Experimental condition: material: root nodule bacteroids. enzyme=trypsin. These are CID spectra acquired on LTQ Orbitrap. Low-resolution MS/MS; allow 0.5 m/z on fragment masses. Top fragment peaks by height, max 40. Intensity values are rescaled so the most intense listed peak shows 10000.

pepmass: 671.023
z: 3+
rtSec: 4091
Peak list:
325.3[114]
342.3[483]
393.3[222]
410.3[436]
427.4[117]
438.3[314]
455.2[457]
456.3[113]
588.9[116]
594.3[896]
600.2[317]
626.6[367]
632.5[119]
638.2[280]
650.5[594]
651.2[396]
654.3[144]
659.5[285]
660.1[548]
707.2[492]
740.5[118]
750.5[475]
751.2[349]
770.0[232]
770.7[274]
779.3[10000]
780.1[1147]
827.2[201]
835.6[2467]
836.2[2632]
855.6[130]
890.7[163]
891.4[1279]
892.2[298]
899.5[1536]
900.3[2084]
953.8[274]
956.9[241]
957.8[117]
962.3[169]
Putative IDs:
* VNQIGSLTETLDAVNTAHK - 99%
Formula: C85H143N25O31
Calculated mass: 2010.0382 Da
Intensity explained: 55%
Bonds covered: 5 of 18
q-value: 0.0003
Species: Rhizobium leguminosarum
Neutral mass: 2010.047 Da
Residues whose order the peaks leave open: V1-N2, S6-L7, T8-K19
Ions assigned: 342.3 -> b3; 455.2 -> b4; 594.3 -> y17-H2O+++ or y17-NH3+++; 650.5 -> y12++; 750.5 -> y14++; 779.3 -> y15++; 835.6 -> y16++; 899.5 -> y17++